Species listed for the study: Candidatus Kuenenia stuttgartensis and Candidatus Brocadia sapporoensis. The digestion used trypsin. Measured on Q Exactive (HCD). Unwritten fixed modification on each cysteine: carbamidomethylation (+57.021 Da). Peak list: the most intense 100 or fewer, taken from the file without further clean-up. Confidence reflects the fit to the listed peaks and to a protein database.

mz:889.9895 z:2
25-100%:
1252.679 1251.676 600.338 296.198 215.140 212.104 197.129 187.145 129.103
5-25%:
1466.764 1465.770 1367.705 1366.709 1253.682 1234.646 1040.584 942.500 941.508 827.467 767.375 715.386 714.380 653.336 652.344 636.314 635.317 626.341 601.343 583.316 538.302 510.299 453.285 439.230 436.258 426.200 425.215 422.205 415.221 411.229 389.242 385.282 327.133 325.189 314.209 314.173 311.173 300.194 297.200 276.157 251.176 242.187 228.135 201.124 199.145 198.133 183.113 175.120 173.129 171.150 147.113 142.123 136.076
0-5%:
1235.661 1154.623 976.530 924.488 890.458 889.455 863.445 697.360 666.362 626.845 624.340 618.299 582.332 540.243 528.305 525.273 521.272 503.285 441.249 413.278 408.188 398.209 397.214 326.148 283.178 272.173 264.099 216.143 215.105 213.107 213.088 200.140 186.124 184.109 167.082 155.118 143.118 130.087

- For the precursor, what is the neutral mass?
  It comes to 1777.964 Da, via (m/z − 1.00728) × 2.

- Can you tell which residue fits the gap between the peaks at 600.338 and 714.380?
  Observed 114.042, residue mass 114.043, matched to asparagine (N).

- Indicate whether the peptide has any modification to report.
  No.

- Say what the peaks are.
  {"171.150": "internal-VV-CO", "173.129": "internal-TV-CO", "183.113": "internal-TV-H2O", "184.109": "internal-PN-CO", "187.145": "a2", "197.129": "b2-H2O", "198.133": "b2-H2O 13C", "199.145": "internal-VV", "200.140": "internal-NL-CO", "201.124": "internal-TV", "212.104": "internal-PN", "213.088": "internal-DP", "213.107": "internal-PN 13C", "215.105": "internal-VD", "215.140": "b2", "216.143": "b2 13C", "228.135": "internal-NL", "242.187": "internal-LK", "276.157": "y2", "296.198": "b3-H2O", "297.200": "b3-H2O 13C", "300.194": "internal-TVV", "311.173": "internal-PNV", "314.173": "internal-VVD", "314.209": "b3", "325.189": "internal-LNP", "326.148": "internal-NPN", "327.133": "internal-DPN", "385.282": "a4", "389.242": "y3", "411.229": "internal-VVDP", "413.278": "b4", "415.221": "internal-TVVD", "425.215": "internal-PNVN", "426.200": "internal-VDPN", "439.230": "internal-NLNP", "441.249": "internal-NVNL", "453.285": "internal-PNLK", "503.285": "y4", "510.299": "b5-H2O", "528.305": "b5", "538.302": "internal-PNVNL", "582.332": "y5-H2O", "583.316": "y5-NH3", "600.338": "y5", "601.343": "y5 13C", "626.341": "y11++", "626.845": "y11++ 13C", "652.344": "internal-PNVNLN", "697.360": "y6-NH3", "714.380": "y6", "715.386": "y6 13C", "827.467": "y7", "924.488": "y8-NH3", "941.508": "y8", "1040.584": "y9", "1154.623": "y10", "1234.646": "y11-NH3", "1251.676": "y11", "1252.679": "y11 13C", "1253.682": "y11 13C2", "1366.709": "y12", "1367.705": "y12 13C", "1465.770": "y13", "1466.764": "y13 13C"}

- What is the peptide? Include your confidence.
  ITVVDPNVNLNPNLKE - 99%

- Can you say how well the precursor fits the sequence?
  The calculated value is m/z 889.9860, and the resulting error is +4.0 ppm.